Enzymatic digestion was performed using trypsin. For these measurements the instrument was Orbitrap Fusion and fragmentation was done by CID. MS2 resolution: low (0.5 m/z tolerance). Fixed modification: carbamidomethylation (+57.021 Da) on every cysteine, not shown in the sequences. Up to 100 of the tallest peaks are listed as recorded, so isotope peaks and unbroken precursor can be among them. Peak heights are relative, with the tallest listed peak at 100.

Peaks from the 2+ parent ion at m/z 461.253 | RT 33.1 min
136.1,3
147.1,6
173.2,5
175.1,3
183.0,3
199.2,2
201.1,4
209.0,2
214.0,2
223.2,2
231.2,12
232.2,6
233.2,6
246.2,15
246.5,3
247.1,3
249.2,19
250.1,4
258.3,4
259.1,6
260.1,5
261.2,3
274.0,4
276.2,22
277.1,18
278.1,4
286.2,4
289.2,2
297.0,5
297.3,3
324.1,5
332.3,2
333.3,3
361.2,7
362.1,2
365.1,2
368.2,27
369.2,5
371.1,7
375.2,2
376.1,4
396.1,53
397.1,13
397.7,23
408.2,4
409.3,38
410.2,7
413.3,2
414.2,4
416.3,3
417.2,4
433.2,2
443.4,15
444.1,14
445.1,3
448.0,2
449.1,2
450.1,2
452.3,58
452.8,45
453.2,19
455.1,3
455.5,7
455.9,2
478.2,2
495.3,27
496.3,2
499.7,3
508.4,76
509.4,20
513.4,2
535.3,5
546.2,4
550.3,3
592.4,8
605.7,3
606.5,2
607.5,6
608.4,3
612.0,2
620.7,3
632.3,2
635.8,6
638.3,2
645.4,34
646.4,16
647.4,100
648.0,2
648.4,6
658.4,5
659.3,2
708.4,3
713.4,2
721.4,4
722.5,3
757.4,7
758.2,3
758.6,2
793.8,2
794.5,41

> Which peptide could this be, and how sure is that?
EANVVYVK - 99%

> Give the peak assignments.
136.1 (imm(Y)); 147.1 (y1); 173.2 (a2); 183.0 (b2-18); 201.1 (b2); 246.2 (y2); 409.3 (y3); 410.2 (y3 isotope); 414.2 (b4); 452.3 (p-18^2+); 495.3 (b5-18); 508.4 (y4); 509.4 (y4 isotope); 607.5 (y5); 658.4 (b6-18); 721.4 (y6); 757.4 (b7-18)

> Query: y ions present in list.
y1, y2, y3, y4, y5 and y6.

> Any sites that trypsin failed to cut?
None.

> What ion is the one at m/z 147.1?
m/z 147.1: y1, the last residue (K), charge 1+.

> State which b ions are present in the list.
b2 and b4.